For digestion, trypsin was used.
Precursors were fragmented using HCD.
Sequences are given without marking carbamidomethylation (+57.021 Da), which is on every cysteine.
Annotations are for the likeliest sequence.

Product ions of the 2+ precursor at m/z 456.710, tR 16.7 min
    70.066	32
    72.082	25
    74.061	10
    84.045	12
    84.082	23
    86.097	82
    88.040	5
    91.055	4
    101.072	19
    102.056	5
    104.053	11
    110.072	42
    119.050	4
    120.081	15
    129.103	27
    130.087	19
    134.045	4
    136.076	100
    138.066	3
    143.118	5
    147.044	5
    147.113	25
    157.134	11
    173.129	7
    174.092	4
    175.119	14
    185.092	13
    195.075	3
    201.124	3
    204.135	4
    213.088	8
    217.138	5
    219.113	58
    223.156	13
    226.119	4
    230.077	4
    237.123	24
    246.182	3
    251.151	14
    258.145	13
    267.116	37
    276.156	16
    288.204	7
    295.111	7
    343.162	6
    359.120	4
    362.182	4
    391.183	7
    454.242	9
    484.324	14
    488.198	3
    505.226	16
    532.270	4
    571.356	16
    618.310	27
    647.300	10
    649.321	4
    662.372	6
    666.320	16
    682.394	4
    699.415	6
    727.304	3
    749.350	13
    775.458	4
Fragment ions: immonium Y 136.08, immonium L/I 86.10, a2 267.12, y5 618.31, y1-H2O 129.10, y1 147.11, immonium K-NH3 84.08, y1-NH3 130.09, y4 505.23, y2 276.16, y2-H2O 258.15, y6 749.35, immonium E-H2O 84.05, immonium M 104.05, b2 295.11, y3 391.18, internal-IND 343.16, immonium E 102.06, immonium D 88.04, internal-NDE 359.12, internal-ND 230.08, y4-NH3 488.20
First choice: YMINDEK
Certainty: 99%
Calculated mass: 911.4059 Da | Intensity explained: 50% | Bond coverage: 6 of 6 | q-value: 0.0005